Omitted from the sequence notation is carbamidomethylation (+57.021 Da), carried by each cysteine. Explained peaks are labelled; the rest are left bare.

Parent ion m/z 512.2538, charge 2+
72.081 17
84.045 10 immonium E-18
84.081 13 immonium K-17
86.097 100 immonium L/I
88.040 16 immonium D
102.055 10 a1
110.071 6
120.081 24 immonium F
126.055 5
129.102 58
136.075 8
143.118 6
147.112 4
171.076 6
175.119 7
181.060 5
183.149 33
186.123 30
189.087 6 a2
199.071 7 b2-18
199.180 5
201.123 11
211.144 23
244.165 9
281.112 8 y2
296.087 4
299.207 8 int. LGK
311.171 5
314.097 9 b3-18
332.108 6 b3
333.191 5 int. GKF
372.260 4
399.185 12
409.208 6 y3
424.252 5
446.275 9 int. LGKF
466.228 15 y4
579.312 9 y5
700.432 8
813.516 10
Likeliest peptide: ESDILGKFD
Confidence in the match: 99%
Modified residues: none | Formula: C45H70N10O17 | Precursor error: +1.0 ppm | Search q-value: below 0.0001 | Protein: Uncharacterized protein (PTTT1_LOCUS29696, A0A8J9S7N3) | Protein positions: 88-96 | Stretches of unproven order: E1-D3, F8-D9

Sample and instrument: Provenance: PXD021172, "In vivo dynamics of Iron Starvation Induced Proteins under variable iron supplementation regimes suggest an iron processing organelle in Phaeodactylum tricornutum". Sample source (organism): Phaeodactylum tricornutum. Proteolysis was carried out with trypsin. Instrument for these spectra: Q Exactive Plus.